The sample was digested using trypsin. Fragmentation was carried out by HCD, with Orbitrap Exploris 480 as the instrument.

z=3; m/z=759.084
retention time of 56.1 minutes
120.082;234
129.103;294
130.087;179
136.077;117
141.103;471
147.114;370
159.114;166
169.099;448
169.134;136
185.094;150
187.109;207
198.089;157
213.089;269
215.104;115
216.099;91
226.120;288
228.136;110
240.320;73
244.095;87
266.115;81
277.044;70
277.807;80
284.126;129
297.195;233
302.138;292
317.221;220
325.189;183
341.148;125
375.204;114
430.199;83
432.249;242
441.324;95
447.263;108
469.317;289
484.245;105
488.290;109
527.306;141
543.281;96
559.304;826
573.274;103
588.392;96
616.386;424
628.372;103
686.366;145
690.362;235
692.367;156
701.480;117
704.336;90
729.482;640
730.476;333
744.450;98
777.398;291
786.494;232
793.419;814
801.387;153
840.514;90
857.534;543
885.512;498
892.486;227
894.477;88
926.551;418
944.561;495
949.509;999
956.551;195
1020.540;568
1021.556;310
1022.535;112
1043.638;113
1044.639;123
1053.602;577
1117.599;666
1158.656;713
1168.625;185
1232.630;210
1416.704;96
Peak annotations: 120.082 [imm. F]; 129.103 [y1-H2O]; 130.087 [y1-NH3]; 141.103 [int(PA-CO)]; 147.114 [y1]; 159.114 [y3²⁺]; 169.099 [int(PA)]; 185.094 [int(DP-CO)]; 187.109 [int(SV)]; 198.089 [int(GAS-H2O)]; 213.089 [int(DP)]; 215.104 [int(VD)]; 216.099 [int(GAS)]; 226.120 [int(PAG)]; 228.136 [int(LN)]; 284.126 [int(DPA)]; 302.138 [int(SVD)]; 317.221 [y3]; 325.189 [int(PAGV)]; 341.148 [int(DPAG)]; 375.204 [int(NLF)]; 432.249 [y4]; 441.324 [a4]; 469.317 [b4]; 488.290 [int(LNLF)]; 527.306 [y11-CH4SO²⁺]; 559.304 [y11²⁺]; 573.274 [int(PAGVTM[Oxidation])]; 588.392 [a5]; 616.386 [b5]; 628.372 [y6-CH4SO]; 692.367 [y6]; 786.494 [b7]; 793.419 [y7]; 857.534 [b8]; 885.512 [y9-CH4SO]; 892.486 [y8]; 926.551 [b9-H2O]; 944.561 [b9]; 949.509 [y9]; 956.551 [y10-CH4SO]; 1020.540 [y10]; 1043.638 [b10]; 1044.639 [b10+i]; 1053.602 [y11-CH4SO]; 1117.599 [y11]; 1158.656 [b11]; 1168.625 [y12-CH4SO]; 1232.630 [y12]
Match: KLNLFIGASVDPAGVTM[Oxidation]IDAVK
Confidence: 0.99
Calculated mass: 2274.2294 Da
Precursor neutral mass: 2274.230 Da
Order not fixed by the main ion series: K1-L4, I6-G7, M17-I18, A20-V21